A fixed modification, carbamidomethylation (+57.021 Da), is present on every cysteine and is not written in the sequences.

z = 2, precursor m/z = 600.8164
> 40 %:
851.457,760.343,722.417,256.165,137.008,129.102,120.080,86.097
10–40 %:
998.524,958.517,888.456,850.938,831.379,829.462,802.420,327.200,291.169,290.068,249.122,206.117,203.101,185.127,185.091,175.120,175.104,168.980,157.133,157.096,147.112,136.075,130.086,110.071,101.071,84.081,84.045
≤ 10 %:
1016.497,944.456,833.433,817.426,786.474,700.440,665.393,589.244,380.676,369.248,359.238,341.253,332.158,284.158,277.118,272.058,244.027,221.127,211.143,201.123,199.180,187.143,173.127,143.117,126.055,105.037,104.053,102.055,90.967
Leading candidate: TTFEGTILYR
Conf.: 99%
Could also be: nothing close
Molecular formula: C55H85N13O17
Calculated mass: 1199.6186 Da
Mass error: -0.3 ppm
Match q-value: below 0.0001
Precursor neutral mass: 1199.618 Da
Identified fragments: E-18 immonium 84.05, L/I immonium 86.10, E immonium 102.06, F immonium 120.08, Y immonium 136.08, a2 175.10, y1 175.12, b2-18 185.09, b2 203.10, b3-18 332.16, y5 665.39, y6 722.42, y7 851.46, y8 998.52

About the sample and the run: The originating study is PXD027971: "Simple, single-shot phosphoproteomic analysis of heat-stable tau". Species in the dataset: Macaca mulatta and Rattus norvegicus. Sample details: material: dorsolateral prefrontal cortex; time: 15.5 years of age; age group: young; extract: heat-stable fraction, total lysate (unenriched). Cleavage enzyme: trypsin. Mass spectrometer used: Q Exactive.